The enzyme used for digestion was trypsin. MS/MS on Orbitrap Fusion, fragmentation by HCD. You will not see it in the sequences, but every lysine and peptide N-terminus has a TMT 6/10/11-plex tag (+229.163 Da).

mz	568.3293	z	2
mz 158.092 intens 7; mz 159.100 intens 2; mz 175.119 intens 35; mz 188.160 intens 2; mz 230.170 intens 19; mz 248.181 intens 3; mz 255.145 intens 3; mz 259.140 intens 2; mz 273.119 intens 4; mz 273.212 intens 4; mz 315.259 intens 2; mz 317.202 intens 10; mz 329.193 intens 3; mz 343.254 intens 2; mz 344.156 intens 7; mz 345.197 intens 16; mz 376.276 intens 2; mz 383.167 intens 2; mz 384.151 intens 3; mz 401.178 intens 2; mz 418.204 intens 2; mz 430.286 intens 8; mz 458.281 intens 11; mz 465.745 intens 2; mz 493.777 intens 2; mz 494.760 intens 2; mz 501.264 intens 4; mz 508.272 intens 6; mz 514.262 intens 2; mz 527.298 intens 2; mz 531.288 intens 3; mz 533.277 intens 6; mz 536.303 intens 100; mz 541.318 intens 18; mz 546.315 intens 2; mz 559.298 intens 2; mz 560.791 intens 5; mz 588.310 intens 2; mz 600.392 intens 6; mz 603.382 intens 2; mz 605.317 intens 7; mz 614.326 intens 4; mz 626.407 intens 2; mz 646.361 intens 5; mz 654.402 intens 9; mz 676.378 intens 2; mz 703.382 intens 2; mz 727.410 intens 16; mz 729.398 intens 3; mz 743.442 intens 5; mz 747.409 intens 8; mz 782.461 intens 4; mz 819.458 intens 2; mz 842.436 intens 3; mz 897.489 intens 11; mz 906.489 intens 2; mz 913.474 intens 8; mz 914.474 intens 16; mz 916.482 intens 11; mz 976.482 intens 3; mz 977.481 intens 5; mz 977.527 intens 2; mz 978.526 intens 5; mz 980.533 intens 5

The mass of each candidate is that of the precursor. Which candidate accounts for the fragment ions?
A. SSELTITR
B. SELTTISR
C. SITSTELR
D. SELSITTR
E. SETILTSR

Best fit: A
How many b and y ions does each candidate match? 7 for A, 3 for B, 5 for C, 4 for D and 3 for E.

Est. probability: 98%
Peak labels:
y1-NH3	158.092
y1	175.119
whole tag	230.170
y2-NH3	259.140
b1	317.202
b3	533.277
y5	603.382
b4	646.361
b5-H2O	729.398
b5	747.409
y7	819.458